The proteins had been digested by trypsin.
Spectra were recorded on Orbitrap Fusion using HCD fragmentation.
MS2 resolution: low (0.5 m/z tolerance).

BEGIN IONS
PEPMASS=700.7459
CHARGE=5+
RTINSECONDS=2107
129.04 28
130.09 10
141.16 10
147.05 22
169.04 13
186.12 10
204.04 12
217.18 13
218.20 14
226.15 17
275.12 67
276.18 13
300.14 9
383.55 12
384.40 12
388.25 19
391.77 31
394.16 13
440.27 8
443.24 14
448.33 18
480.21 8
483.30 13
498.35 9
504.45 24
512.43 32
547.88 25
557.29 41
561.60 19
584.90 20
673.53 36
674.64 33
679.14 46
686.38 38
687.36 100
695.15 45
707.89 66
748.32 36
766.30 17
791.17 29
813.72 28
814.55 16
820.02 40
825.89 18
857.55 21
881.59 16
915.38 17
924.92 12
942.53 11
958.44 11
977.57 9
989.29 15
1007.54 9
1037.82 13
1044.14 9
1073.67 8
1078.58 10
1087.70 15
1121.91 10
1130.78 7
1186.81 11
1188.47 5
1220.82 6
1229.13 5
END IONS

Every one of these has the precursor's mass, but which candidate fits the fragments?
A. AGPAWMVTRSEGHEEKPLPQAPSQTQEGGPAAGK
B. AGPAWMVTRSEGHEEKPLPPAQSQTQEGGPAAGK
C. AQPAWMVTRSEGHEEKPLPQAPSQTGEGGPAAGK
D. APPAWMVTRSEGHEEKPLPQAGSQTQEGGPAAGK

It's B: AGPAWMVTRSEGHEEKPLPPAQSQTQEGGPAAGK. b and y ions matched in the spectrum: 18 for A, 20 for B, 13 for C and 16 for D.

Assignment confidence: confident, 99%
Explained peaks: {"129.04": "b2", "147.05": "y1", "186.12": "y2-H2O", "204.04": "y2", "226.15": "b3", "275.12": "y3", "443.24": "y5", "483.30": "b5", "557.29": "y7", "686.38": "y8", "748.32": "b21+++", "820.02": "b15++ or b23+++", "915.38": "y10", "989.29": "b18++", "1037.82": "b19++", "1229.13": "b23++"}